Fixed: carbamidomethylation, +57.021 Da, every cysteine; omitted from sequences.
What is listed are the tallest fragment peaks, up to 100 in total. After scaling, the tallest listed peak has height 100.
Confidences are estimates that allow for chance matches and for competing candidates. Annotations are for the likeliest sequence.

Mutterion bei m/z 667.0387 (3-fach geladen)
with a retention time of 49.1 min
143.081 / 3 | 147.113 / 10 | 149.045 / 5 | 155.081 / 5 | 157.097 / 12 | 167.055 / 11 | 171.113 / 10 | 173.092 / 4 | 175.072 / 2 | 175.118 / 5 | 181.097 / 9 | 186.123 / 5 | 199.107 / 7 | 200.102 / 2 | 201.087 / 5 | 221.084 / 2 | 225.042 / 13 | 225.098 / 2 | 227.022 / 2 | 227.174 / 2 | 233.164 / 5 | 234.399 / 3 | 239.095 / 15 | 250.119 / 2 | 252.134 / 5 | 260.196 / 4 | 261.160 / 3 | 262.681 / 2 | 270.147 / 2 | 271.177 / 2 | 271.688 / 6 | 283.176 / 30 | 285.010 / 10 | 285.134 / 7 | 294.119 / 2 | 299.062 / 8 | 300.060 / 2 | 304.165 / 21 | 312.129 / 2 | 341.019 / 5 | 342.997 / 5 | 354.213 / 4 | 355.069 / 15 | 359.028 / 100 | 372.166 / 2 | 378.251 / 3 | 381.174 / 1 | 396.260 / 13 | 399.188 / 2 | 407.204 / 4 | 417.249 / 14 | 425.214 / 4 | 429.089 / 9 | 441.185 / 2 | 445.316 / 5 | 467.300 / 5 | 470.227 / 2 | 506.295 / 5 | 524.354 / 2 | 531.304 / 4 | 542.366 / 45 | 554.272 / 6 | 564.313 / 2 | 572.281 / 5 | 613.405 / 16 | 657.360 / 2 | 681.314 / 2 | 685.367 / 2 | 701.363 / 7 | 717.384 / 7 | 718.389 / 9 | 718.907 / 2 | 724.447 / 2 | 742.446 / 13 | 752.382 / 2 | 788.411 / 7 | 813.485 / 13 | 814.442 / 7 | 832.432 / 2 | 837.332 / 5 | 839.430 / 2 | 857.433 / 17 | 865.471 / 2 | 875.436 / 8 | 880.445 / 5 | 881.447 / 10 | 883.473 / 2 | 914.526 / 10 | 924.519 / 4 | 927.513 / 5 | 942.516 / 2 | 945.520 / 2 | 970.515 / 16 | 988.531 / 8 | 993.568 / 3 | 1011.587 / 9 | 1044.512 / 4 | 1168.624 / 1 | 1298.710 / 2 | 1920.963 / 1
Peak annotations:
147.113 y1
260.196 y2
445.316 y4
542.366 y5
271.688 y5++
613.405 y6
742.446 y7
813.485 y8
914.526 y9
1011.587 y10
506.295 y10++
1298.710 y13
718.389 y14++
157.097 b1
304.165 b2
417.249 b3
564.313 b4
701.363 b5
788.411 b6
875.436 b7
988.531 b8
724.447 y7-H2O
993.568 y10-H2O
857.433 b7-H2O
970.515 b8-H2O
1168.624 b10-H2O
252.134 PTA-H2O internal
270.147 PTA internal
283.176 PGK internal
294.119 HSS-H2O internal
312.129 HSS internal
354.213 APGK internal
372.166 FHS internal
396.260 PGKL internal
399.188 PTAE internal
425.214 HSSL internal
470.227 PTAEA internal
Putative IDs: {"(+43.01)-LFIFHSSLPTAEAPGKLK": "firm"}
Intensity explained: 46%; Bonds covered: 16 of 17; Observed mass: 1998.094 Da; Order taken from the database: G15-K16

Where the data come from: Organism(s): Homo sapiens. Sample details: material: lung tissue; clinical group: lung squamous cell carcinoma tumor; method: label-free LC-MS/MS, Q Exactive, basic reversed-phase fractionation; fraction: bRPLC fraction 10. Protein digestion was performed with trypsin. Precursor fragmentation: HCD.